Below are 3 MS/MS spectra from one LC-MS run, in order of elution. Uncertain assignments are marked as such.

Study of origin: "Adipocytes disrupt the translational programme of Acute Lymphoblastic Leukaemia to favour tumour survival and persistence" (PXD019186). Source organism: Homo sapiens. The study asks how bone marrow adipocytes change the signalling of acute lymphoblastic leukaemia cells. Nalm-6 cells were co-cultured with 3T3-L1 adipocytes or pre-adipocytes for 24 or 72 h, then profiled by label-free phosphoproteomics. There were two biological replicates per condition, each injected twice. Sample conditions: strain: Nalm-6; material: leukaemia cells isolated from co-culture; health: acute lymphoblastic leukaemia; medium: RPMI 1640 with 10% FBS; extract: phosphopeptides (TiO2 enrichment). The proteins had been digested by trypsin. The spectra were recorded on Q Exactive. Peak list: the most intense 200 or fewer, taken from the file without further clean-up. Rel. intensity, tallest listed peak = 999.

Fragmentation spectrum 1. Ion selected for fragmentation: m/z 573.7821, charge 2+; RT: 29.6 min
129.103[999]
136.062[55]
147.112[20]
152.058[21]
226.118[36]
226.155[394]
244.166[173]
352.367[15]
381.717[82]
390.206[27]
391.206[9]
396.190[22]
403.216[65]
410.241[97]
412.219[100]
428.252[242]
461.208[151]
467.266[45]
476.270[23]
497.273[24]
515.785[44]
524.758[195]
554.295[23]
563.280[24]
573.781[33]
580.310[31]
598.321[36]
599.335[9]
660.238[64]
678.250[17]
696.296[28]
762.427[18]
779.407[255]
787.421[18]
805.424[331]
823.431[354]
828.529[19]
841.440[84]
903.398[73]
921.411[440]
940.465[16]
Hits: not identified

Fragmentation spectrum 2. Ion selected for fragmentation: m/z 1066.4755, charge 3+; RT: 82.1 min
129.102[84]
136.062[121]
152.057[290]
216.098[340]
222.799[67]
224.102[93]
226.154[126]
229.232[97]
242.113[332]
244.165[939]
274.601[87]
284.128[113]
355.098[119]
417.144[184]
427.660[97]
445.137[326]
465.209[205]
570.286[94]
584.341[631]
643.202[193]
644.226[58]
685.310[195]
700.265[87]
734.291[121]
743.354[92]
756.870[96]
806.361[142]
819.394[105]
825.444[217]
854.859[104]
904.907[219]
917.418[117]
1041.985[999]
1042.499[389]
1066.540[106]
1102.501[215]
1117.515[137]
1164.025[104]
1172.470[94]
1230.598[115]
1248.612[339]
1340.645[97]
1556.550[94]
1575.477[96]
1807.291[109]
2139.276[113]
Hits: {"TNLTSQSSTTNLPGSPGSPGS(ph)PGS(ph)PGSPGSVPK": "high"}
Modifications: phosphorylation on S21 and phosphorylation on S24
Formula: C126H207N37O56P2
Intensity explained: 43%
Taxon: Homo sapiens
Order not shown by the fragments: T1-N2, L3-S8, T9-L12, P13-S15, P16-S18, P19-S24, P25-S27, P28-V31, P32-K33
Peak annotations: y(2) +PK (244.165), y(6) (584.341), y(9) +PGS (825.444), y(15)²⁺ (734.291), y(18)²⁺ +PGS (854.859), b(2) +TN (216.098), b(8) (819.394), b(12) (1248.612), y(1)-H2O (129.102), y(2)-H2O (226.154), y(15)-H3PO4²⁺ (685.310), b(11)-H2O (1117.515), b(12)-H2O (1230.598), internal PGS-H2O (224.102), internal PGS (242.113)

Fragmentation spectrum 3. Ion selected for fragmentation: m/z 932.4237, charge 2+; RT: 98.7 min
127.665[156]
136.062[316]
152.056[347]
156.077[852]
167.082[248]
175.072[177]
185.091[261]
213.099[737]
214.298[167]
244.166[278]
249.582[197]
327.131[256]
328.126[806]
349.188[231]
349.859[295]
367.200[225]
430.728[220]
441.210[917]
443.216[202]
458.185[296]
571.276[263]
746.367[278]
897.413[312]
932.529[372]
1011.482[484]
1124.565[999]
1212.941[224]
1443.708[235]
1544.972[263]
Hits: unassigned